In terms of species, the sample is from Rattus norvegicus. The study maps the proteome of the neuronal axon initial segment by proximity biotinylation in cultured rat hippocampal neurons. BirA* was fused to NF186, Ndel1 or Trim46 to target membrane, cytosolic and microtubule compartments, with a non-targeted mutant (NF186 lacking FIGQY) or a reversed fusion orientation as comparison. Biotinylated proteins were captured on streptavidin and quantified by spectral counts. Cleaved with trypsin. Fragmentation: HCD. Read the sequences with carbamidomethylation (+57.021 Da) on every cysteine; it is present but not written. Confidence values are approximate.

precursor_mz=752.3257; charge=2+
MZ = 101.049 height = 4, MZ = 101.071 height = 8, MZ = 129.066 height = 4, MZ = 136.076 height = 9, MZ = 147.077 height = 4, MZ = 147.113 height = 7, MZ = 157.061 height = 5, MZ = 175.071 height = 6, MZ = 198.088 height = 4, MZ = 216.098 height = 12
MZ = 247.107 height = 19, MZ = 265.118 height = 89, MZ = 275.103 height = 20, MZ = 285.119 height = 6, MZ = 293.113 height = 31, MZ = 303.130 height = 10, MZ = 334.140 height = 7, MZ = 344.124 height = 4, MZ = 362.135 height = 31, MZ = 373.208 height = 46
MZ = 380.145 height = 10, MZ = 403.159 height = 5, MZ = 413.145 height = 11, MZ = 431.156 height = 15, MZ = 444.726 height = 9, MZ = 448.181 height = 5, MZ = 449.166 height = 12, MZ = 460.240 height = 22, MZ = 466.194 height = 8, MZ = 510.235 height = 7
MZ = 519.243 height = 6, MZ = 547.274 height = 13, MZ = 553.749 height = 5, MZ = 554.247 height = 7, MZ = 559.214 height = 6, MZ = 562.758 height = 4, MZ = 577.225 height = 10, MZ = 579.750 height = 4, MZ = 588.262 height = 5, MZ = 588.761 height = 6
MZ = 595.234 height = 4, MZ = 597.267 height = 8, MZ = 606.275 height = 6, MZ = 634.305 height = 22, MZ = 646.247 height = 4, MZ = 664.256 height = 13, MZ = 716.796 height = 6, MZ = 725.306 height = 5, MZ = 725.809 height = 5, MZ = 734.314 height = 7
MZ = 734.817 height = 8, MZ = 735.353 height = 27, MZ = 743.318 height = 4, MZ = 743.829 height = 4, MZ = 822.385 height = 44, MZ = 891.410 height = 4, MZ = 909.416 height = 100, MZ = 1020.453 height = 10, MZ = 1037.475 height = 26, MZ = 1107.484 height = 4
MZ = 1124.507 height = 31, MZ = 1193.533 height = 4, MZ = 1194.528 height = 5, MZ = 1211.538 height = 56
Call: EYSSQSSTSSSPEK [0.99]
Modifications: none
Error: -0.3 ppm
Matched intensity: 84%
Backbone bonds with an ion: 11 of 13
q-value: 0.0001
Protein match: Ankyrin 3 (Ank3, A0ABK0M8U1)
Location: 2574-2587
Protein's organism: Rattus norvegicus
Peak assignments: 101.071 [immonium Q], 136.076 [immonium Y], 147.077 [int SS-CO], 147.113 [y1], 157.061 [int SS-H2O], 175.071 [int SS], 198.088 [int SQ-H2O], 216.098 [int SQ], 265.118 [a2], 275.103 [b2-H2O], 285.119 [int SSQ-H2O], 293.113 [b2], 303.130 [int SSQ], 362.135 [b3-H2O], 373.208 [y3], 380.145 [b3], 449.166 [b4-H2O], 460.240 [y4], 466.194 [int YSSQ], 510.235 [y10-H2O++], 519.243 [y10++], 547.274 [y5], 553.749 [y11-H2O++], 554.247 [y11-NH3++], 562.758 [y11++], 577.225 [b5-H2O], 595.234 [b5], 597.267 [y12-H2O++], 606.275 [y12++], 634.305 [y6], 664.256 [b6-H2O], 735.353 [y7], 743.318 [precursor-H2O++], 822.385 [y8], 891.410 [y9-H2O], 909.416 [y9], 1020.453 [y10-NH3], 1037.475 [y10], 1107.484 [y11-NH3], 1124.507 [y11], 1193.533 [y12-H2O], 1194.528 [y12-H2O iso1], 1211.538 [y12]